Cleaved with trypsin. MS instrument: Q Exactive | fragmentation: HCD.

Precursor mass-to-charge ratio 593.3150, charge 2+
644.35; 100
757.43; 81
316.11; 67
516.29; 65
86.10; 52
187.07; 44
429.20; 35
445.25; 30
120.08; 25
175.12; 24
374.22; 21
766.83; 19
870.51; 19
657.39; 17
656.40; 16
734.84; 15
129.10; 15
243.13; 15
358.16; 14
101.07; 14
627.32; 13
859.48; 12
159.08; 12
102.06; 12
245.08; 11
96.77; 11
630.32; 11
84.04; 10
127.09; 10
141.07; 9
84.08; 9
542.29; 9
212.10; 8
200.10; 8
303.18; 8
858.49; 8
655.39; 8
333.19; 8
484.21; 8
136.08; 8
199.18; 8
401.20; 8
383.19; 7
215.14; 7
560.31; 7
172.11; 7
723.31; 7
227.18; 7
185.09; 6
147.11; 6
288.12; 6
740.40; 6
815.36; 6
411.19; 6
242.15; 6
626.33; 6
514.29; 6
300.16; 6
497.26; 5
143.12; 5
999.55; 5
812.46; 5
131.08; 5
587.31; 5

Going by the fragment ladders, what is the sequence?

Converting the precursor at m/z 593.3150 (2+) to neutral mass gives 1184.615 Da.

y ladder as read from the C-terminus, with water plus a proton (19.018) as the base:
y1 175.12: +156.10 = R
y2 303.18: +128.06 = Q
y3 374.22: +71.04 = A
y4 445.25: +71.03 = A
y5 516.29: +71.04 = A
y6 644.35: +128.06 = Q
y7 757.43: +113.08 = L/I
y8 870.51: +113.08 = L/I
Step from the final y ion to the whole peptide (MH+): 315.11 = a mass that would fit E + W

Beginning at a proton (1.007), read the b ions from the N-terminus:
b? 187.07: +186.06 = a mass that would fit W, or A + D, or E + G
b? 316.11: +129.04 = E
b? 429.20: +113.09 = L/I
b? 542.29: +113.09 = L/I

What the steps support is <gap 186.06>ELLQAAAQR; they leave the rest open. Leu and Ile weigh the same, so both are written L.

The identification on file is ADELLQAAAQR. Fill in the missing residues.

186.06 Da is AD, whose residues add up to 186.064.
The peptide's calculated mass is 1184.615 Da.

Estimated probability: 99%
Assignments: 84.04 is E-H2O immonium, 86.10 is L/I immonium, 101.07 is Q immonium, 102.06 is E immonium, 159.08 is a2, 172.11 is int QA-CO, 175.12 is y1, 187.07 is b2, 199.18 is int LL-CO, 200.10 is int QA, 215.14 is int EL-CO, 227.18 is int LL, 242.15 is int LQ, 243.13 is int EL, 245.08 is int DE, 288.12 is a3, 303.18 is y2, 316.11 is b3, 358.16 is int DEL, 374.22 is y3, 401.20 is a4, 411.19 is b4-H2O, 429.20 is b4, 445.25 is y4, 514.29 is a5, 516.29 is y5, 542.29 is b5, 627.32 is y6-NH3, 644.35 is y6, 740.40 is y7-NH3, 757.43 is y7, 870.51 is y8